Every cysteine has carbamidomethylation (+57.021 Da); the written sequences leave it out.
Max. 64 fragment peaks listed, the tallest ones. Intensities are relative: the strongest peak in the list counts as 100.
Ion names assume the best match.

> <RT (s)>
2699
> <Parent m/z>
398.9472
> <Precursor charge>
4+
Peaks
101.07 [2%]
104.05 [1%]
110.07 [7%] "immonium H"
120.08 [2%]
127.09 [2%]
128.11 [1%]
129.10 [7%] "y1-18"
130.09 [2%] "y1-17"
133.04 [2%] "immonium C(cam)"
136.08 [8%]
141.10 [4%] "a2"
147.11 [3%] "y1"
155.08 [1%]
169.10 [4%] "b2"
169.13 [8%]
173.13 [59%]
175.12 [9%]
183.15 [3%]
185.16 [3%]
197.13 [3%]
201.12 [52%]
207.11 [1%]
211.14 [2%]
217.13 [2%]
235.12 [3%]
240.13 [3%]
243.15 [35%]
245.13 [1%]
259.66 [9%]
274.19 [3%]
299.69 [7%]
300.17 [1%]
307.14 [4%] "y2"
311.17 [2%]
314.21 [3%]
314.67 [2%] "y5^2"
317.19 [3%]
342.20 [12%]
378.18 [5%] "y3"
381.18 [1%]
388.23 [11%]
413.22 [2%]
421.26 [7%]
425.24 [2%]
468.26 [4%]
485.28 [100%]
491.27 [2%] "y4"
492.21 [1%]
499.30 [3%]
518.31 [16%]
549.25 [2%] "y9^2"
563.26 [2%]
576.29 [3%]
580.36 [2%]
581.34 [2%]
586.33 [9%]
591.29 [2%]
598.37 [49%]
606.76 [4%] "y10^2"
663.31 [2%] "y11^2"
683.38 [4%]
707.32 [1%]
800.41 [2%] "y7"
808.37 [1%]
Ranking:
#1 APVLDCHTAHIACK | highly likely, 90%
Modifications: only the fixed ones
Elemental formula: C67H109N21O20S2
Calculated mass: 1591.7599 Da
Matched intensity: 10%
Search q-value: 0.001
Observed mass: 1591.760 Da
Specificity: one end was not made by the enzyme
Order not shown by the fragments: A1-P2, C6-H7, T8-A9

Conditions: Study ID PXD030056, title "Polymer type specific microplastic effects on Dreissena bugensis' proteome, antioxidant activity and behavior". Taxon: Dreissena rostriformis bugensis. Sample conditions: material: digestive gland. Proteolysis: trypsin. Recorded on Q Exactive HF-X.